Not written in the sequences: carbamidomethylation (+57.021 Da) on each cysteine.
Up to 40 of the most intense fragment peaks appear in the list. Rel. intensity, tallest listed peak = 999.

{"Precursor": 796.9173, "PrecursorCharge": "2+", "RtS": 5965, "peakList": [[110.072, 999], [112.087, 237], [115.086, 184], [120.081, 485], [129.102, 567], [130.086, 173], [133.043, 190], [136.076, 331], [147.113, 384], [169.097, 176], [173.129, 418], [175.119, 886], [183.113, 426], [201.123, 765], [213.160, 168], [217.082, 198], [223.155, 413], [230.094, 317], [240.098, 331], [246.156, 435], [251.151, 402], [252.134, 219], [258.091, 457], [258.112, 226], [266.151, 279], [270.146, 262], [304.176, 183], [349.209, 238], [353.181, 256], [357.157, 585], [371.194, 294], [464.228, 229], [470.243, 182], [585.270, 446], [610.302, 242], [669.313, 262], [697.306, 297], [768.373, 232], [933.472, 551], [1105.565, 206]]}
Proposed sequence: ISSTVTAPCVLDTTK 0.90
PTMs: only the fixed ones | Monoisotopic mass: 1591.8127 Da | Cleavages seen: 5 of 14 | Measured neutral mass: 1591.820 Da | Order not shown by the fragments: I1-S2, S3-V5, T6-A7, P8-D12
Explained peaks: 201.12 is b2, 357.16 is internal PCV, 129.10 is y1-H2O, 933.47 is y8, 585.27 is internal PCVLD, 183.11 is b2-H2O, 173.13 is a2, 147.11 is y1, 371.19 is b4-H2O, 270.15 is b3-H2O, 349.21 is y3, 1105.57 is y10, 133.04 is Imm-C(cam), 470.24 is internal PCVL, 130.09 is y1-NH3

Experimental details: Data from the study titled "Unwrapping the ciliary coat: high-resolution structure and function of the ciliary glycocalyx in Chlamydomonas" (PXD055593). The sample was prepared from Chlamydomonas reinhardtii. Conditions of this sample: strain: M32; genotype: wild type; material: isolated cilia. enzyme=trypsin. The spectra come from Q Exactive HF, and fragmentation was by HCD.